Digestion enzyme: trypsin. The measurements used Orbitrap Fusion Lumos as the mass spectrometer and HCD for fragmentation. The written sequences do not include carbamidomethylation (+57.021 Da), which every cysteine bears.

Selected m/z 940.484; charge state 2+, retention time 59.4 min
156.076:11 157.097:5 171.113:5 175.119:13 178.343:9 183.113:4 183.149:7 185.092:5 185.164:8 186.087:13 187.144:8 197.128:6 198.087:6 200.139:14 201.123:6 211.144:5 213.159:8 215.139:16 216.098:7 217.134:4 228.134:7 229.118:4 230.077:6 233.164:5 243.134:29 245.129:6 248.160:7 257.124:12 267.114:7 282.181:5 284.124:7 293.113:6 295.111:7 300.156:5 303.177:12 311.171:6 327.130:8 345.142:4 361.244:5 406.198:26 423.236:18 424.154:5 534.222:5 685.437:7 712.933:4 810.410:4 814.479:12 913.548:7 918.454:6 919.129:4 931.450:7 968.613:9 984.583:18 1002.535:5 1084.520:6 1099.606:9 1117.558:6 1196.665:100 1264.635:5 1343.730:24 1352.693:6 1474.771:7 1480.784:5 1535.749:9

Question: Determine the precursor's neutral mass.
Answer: Computed: 1878.953 Da. Method: (m/z − 1.00728) × 2.

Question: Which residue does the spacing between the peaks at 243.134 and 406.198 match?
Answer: The observed gap, 163.064, agrees with the residue mass of tyrosine (Y), 163.063.

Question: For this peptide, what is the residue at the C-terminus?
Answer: R = arginine.

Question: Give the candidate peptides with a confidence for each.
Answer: IEYMFPDAVEVQALVR
P(correct): 99%

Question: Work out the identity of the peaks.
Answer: {"y1": 175.119, "y6": 685.437, "y7": 814.479, "y8": 913.548, "y9": 984.583, "y10": 1099.606, "y11": 1196.665, "y12": 1343.730, "y13": 1474.771, "b2": 243.134, "b3": 406.198, "y14-H2O^2": 810.410, "a2": 215.139, "internal-AV": 171.113, "internal-LV-CO": 185.164, "internal-VQ-CO": 200.139, "internal-VE-CO": 201.123, "internal-LV": 213.159, "internal-FP-CO": 217.134, "internal-VQ": 228.134, "internal-VE": 229.118, "internal-FP": 245.129, "internal-YM-CO": 267.114, "internal-PDA": 284.124, "internal-EY": 293.113, "internal-YM": 295.111, "internal-AVE": 300.156, "internal-EYM": 424.154}